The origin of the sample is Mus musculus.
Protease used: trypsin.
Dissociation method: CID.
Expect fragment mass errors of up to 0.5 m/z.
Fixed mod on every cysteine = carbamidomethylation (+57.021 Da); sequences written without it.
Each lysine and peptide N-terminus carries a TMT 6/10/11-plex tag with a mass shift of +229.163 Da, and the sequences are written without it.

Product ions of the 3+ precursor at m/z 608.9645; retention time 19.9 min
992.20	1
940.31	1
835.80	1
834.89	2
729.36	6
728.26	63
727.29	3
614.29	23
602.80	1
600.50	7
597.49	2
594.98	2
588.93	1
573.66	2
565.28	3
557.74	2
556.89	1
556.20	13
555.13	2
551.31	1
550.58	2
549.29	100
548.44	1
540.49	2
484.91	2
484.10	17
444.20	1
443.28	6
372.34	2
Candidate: AAPSGDPDRDPGGGGGGR
P(correct): 0.90
Other candidates: none
Theoretical neutral mass: 1823.8713 Da
Error: +0.2 ppm
Matched intensity: 75%
Bond coverage: 4 of 17
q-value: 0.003
Neutral mass: 1823.872 Da
Order taken from the database: A1-A2, P3-S4, G5-D6, P7-D10, P11-R18
Identified fragments:
372.34 → b2
549.29 → y12++
556.20 → b4
614.29 → y8
727.29 → y16++
728.26 → b6